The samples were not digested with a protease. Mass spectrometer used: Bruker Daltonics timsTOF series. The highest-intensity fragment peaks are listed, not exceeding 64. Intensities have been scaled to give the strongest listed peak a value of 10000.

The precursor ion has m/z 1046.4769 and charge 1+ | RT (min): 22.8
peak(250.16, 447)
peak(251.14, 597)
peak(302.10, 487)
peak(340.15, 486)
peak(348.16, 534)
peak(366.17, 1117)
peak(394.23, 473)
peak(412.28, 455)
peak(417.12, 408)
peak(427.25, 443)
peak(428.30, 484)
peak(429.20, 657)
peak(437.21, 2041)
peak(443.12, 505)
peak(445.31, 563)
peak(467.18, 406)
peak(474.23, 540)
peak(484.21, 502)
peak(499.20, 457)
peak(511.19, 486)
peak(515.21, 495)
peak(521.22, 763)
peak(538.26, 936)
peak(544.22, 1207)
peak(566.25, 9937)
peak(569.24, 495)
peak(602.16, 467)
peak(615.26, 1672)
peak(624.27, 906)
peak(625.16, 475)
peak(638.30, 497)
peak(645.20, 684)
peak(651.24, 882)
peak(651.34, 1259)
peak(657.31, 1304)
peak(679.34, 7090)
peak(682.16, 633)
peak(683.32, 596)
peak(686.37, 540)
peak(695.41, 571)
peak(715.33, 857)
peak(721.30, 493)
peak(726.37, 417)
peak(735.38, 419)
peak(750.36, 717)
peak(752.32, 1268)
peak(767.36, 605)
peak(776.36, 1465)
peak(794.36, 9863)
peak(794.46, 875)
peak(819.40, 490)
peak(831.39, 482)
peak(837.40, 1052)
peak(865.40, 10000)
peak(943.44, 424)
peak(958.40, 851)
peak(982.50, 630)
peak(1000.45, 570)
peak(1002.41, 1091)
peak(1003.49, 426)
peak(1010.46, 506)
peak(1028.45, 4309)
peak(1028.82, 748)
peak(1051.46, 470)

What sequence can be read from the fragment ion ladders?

The precursor is at m/z 1046.4769, its charge is 1+, and its neutral mass is 1045.470 Da.

Here is the b series, read from the N-terminus and starting from a proton (1.007):
b ion 366.17: +365.16 = an unassigned stretch
b ion 437.21: +71.04 = A
b ion 566.25: +129.04 = E
b ion 679.34: +113.09 = L/I
b ion 794.36: +115.02 = D
b ion 865.40: +71.04 = A
Last b ion to whole peptide (MH+, less water): 163.07 = Y

Result: (365.16 Da)AELDAY, incomplete where a mass is shown. Read L as L or I.

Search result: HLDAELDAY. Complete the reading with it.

HLD accounts for the 365.16 gap (calc. 365.170).
The whole peptide comes to 1045.472 Da, against 1045.470 measured.

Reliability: near certain, 99%
Peaks accounted for:
m/z 366.17: b3
m/z 437.21: b4
m/z 566.25: b5
m/z 679.34: b6
m/z 794.36: b7
m/z 865.40: b8
m/z 776.36: b7-18
m/z 538.26: a5
m/z 651.34: a6
m/z 837.40: a8
m/z 1028.45: precursor-18
m/z 429.20: internal LDAE